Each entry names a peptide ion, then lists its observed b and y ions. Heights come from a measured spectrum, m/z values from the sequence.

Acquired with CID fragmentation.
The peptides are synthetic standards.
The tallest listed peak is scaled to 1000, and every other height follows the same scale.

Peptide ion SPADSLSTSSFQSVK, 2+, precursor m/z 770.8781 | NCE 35
  (246.18 m/z, 10) "y2"
  (256.13 m/z, 5) "b3"
  (333.21 m/z, 16) "y3"
  (371.16 m/z, 28) "b4"
  (442.23 m/z, 6) "y8++"
  (458.19 m/z, 20) "b5"
  (461.27 m/z, 14) "y4"
  (542.29 m/z, 10) "y10++"
  (571.27 m/z, 36) "b6"
  (608.34 m/z, 26) "y5"
  (658.30 m/z, 24) "b7"
  (678.84 m/z, 1000) "y13++"
  (695.37 m/z, 36) "y6"
  (727.36 m/z, 29) "y14++"
  (759.35 m/z, 13) "b8"
  (782.40 m/z, 42) "y7"
  (846.38 m/z, 8) "b9"
  (883.45 m/z, 53) "y8"
  (933.42 m/z, 10) "b10"
  (970.48 m/z, 143) "y9"
  (1080.48 m/z, 6) "b11"
  (1083.57 m/z, 59) "y10"
  (1170.60 m/z, 33) "y11"
  (1208.54 m/z, 17) "b12"
  (1285.63 m/z, 20) "y12"
  (1295.57 m/z, 14) "b13"
  (1356.66 m/z, 43) "y13"
  (1394.64 m/z, 65) "b14"

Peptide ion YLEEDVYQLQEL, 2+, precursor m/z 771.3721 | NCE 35
  (261.14 m/z, 44) "y2"
  (277.15 m/z, 18) "b2"
  (389.20 m/z, 133) "y3"
  (406.20 m/z, 38) "b3"
  (502.29 m/z, 203) "y4"
  (535.24 m/z, 46) "b4"
  (630.35 m/z, 346) "y5"
  (650.27 m/z, 76) "b5"
  (749.34 m/z, 1000) "b6"
  (793.41 m/z, 778) "y6"
  (892.48 m/z, 48) "y7"
  (912.40 m/z, 401) "b7"
  (1007.50 m/z, 38) "y8"
  (1040.46 m/z, 337) "b8"
  (1136.55 m/z, 48) "y9"
  (1153.54 m/z, 343) "b9"
  (1265.59 m/z, 12) "y10"
  (1281.60 m/z, 269) "b10"
  (1410.64 m/z, 62) "b11"

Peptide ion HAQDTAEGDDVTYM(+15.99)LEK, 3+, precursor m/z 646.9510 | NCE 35
  (195.12 m/z, 2) "y3++"
  (209.10 m/z, 5) "b2"
  (226.60 m/z, 9) "b4++"
  (276.16 m/z, 78) "y2"
  (277.12 m/z, 25) "b5++"
  (312.64 m/z, 13) "b6++"
  (337.16 m/z, 21) "b3"
  (350.17 m/z, 23) "y5++"
  (377.16 m/z, 75) "b7++"
  (389.24 m/z, 112) "y3"
  (400.70 m/z, 45) "y6++"
  (405.67 m/z, 36) "b8++"
  (450.23 m/z, 86) "y7++"
  (452.19 m/z, 35) "b4"
  (463.19 m/z, 34) "b9++"
  (507.74 m/z, 58) "y8++"
  (520.70 m/z, 149) "b10++"
  (536.27 m/z, 184) "y4"
  (553.24 m/z, 104) "b5"
  (565.26 m/z, 43) "y9++"
  (570.23 m/z, 563) "b11++"
  (593.77 m/z, 249) "y10++"
  (620.76 m/z, 585) "b12++"
  (624.27 m/z, 270) "b6"
  (658.29 m/z, 28) "y11++"
  (693.81 m/z, 152) "y12++"
  (699.34 m/z, 453) "y5"
  (702.29 m/z, 66) "b13++"
  (744.33 m/z, 15) "y13++"
  (753.32 m/z, 220) "b7"
  (775.81 m/z, 236) "b14++"
  (800.39 m/z, 1000) "y6"
  (810.34 m/z, 52) "b8"
  (832.35 m/z, 275) "b15++"
  (865.87 m/z, 16) "y15++"
  (896.87 m/z, 606) "b16++"
  (899.45 m/z, 136) "y7"
  (901.39 m/z, 21) "y16++"
  (925.36 m/z, 71) "b9"
  (1014.48 m/z, 67) "y8"
  (1040.39 m/z, 313) "b10"
  (1129.51 m/z, 22) "y9"
  (1139.46 m/z, 37) "b11"
  (1186.53 m/z, 27) "y10"
  (1240.51 m/z, 10) "b12"
  (1315.57 m/z, 4) "y11"
  (1386.61 m/z, 1) "y12"
  (1403.57 m/z, 8) "b13"
  (1487.66 m/z, 1) "y13"
  (1550.61 m/z, 1) "b14"
  (1663.69 m/z, 1) "b15"

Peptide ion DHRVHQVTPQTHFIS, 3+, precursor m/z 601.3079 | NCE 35
  (205.10 m/z, 33) "b3++"
  (219.13 m/z, 79) "y2"
  (252.13 m/z, 57) "y4++"
  (253.09 m/z, 186) "b2"
  (323.16 m/z, 134) "b5++"
  (366.20 m/z, 128) "y3"
  (387.19 m/z, 1000) "b6++"
  (415.21 m/z, 706) "y7++"
  (436.73 m/z, 674) "b7++"
  (465.74 m/z, 407) "y8++"
  (487.25 m/z, 765) "b8++"
  (508.26 m/z, 362) "b4"
  (515.27 m/z, 282) "y9++"
  (579.30 m/z, 990) "y10++"
  (604.31 m/z, 92) "y5"
  (645.32 m/z, 426) "b5"
  (650.33 m/z, 394) "b11++"
  (697.36 m/z, 180) "y12++"
  (718.86 m/z, 739) "b12++"
  (732.37 m/z, 595) "y6"
  (773.38 m/z, 170) "b6"
  (775.42 m/z, 256) "y13++"
  (792.39 m/z, 847) "b13++"
  (829.42 m/z, 993) "y7"
  (848.94 m/z, 300) "b14++"
  (872.45 m/z, 169) "b7"
  (930.47 m/z, 531) "y8"
  (973.50 m/z, 219) "b8"
  (1029.54 m/z, 190) "y9"
  (1070.55 m/z, 12) "b9"
  (1157.59 m/z, 17) "y10"
  (1299.66 m/z, 4) "b11"

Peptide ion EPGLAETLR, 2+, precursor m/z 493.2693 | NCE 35
  (175.12 m/z, 76) "y1"
  (227.10 m/z, 16) "b2"
  (284.12 m/z, 3) "b3"
  (288.20 m/z, 102) "y2"
  (295.17 m/z, 271) "y5++"
  (380.22 m/z, 227) "y7++"
  (389.25 m/z, 284) "y3"
  (397.21 m/z, 12) "b4"
  (428.75 m/z, 11) "y8++"
  (468.25 m/z, 15) "b5"
  (518.29 m/z, 780) "y4"
  (589.33 m/z, 1000) "y5"
  (597.29 m/z, 5) "b6"
  (698.34 m/z, 3) "b7"
  (702.41 m/z, 11) "y6"
  (759.44 m/z, 95) "y7"
  (811.42 m/z, 9) "b8"
  (856.49 m/z, 17) "y8"